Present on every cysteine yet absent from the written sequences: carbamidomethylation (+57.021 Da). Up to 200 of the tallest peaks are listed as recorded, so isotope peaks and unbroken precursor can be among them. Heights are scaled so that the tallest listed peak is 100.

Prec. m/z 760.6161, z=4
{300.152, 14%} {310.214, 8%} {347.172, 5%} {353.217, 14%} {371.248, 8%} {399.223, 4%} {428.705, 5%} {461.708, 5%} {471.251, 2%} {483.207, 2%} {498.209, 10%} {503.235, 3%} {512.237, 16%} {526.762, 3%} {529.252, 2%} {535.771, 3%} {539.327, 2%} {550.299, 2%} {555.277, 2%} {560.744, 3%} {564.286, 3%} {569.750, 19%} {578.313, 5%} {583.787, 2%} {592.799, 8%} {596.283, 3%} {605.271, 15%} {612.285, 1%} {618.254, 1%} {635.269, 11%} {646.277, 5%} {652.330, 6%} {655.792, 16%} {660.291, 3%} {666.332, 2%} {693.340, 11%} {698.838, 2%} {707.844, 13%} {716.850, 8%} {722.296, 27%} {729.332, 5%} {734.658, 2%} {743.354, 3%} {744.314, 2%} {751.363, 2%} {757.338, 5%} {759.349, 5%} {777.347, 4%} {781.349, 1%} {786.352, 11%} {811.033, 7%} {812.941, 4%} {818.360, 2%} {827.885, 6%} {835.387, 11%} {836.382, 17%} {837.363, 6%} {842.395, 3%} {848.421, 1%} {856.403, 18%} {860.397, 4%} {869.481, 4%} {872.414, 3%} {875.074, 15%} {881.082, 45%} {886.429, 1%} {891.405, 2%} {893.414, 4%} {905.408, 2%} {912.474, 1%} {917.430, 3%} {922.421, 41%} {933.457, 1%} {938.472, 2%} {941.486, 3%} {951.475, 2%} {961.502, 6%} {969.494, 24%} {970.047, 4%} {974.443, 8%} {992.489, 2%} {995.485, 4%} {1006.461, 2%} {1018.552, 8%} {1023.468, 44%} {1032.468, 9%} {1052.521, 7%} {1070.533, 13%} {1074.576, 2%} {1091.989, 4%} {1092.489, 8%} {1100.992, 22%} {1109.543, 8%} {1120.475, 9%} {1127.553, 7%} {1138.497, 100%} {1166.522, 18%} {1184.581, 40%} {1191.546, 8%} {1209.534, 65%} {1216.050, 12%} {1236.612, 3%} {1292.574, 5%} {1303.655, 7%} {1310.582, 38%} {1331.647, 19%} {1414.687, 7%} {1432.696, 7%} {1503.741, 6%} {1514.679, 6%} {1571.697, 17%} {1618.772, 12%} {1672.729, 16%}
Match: ELGVPIVMHDYLTGGFTAN[Deamidated]TSLSHYCR (prob. 99%)
PTMs: deamidation on N19; Formula: C134H203N35O42S2; Calculated mass: 3038.4266 Da; Bond coverage: 20 of 26; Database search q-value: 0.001; From protein: Ribulose bisphosphate carboxylase large chain (rbcL, O03042); Species: Arabidopsis thaliana; Precursor neutral mass: 3038.435 Da
Ion assignments:
300.152 → b3
310.214 → internal VPI
399.223 → b4
461.708 → y7(2+)
483.207 → internal VMHD
498.209 → y3
503.235 → y8-H2O(2+)
512.237 → y8(2+)
560.744 → y9-H2O(2+)
569.750 → y9(2+)
578.313 → internal PIVMH
605.271 → y10(2+)
618.254 → y4-NH3
635.269 → y4
655.792 → y11(2+)
693.340 → internal PIVMHD
722.296 → y5
729.332 → y12(2+)
777.347 → y14-H2O(2+)
786.352 → y14(2+)
811.033 → y21(3+)
818.360 → y6-NH3
827.885 → y15-H2O(2+)
835.387 → y6
881.082 → y23(3+)
893.414 → y16(2+)
905.408 → y7-NH3
922.421 → y7
951.475 → b18(2+)
1006.461 → y8-NH3
1023.468 → y8
1032.468 → y18(2+)
1091.989 → y19-H2O(2+)
1092.489 → y19-NH3(2+)
1100.992 → y19(2+)
1120.475 → y9-H2O
1138.497 → y9
1166.522 → y20(2+)
1191.546 → y10-H2O
1209.534 → y10
1216.050 → y21(2+)
1236.612 → b11-H2O
1292.574 → y11-H2O
1310.582 → y11
1514.679 → y13
1571.697 → y14
1672.729 → y15

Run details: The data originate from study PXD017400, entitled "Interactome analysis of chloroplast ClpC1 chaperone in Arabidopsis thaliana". organism=Arabidopsis thaliana. Proteins were digested with trypsin. The instrument in this experiment was Q Exactive.